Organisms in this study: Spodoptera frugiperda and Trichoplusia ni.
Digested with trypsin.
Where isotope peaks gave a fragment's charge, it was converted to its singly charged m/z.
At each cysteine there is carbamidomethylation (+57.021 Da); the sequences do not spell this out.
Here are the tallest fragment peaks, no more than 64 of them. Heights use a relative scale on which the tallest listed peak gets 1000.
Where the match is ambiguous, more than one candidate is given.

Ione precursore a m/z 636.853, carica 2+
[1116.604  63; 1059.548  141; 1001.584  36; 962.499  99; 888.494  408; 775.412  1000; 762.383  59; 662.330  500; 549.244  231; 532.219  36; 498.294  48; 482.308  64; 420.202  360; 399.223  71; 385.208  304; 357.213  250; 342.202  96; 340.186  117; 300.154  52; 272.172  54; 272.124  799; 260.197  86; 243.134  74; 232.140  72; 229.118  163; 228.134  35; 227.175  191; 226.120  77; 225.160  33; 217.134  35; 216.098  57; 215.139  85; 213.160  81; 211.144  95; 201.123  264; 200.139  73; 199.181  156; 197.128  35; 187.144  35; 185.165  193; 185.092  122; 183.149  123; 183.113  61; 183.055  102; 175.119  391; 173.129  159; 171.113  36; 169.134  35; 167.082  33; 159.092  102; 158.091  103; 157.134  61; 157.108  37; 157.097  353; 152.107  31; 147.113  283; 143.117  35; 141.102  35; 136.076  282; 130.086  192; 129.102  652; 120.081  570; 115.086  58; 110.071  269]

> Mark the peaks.
175.119 (y1 +R), 232.140 (y2 +G), 420.202 (y4 +GM), 549.244 (y5 +E), 662.330 (y6 +L), 775.412 (y7 +I), 888.494 (y8 +I), 1001.584 (y9 +L), 1116.604 (y10 +D), 157.097 (b2 +GV), 272.124 (b3 +D), 385.208 (b4 +L), 498.294 (b5 +I), 157.108 (y1-H2O), 158.091 (y1-NH3), 532.219 (y5-NH3), 129.102 (a2), 357.213 (a4), 199.181 (int LI-CO), 201.123 (int DL-CO), 215.139 (int LE-CO), 227.175 (int LI), 229.118 (int DL), 243.134 (int LE), 300.154 (int LEG), 342.202 (int DLI)

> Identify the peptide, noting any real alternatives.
{"GVDLIILEGMGR": 0.99}

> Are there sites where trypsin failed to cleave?
No site was missed.

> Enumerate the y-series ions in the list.
y1, y2, y4, y5, y6, y7, y8, y9 and y10.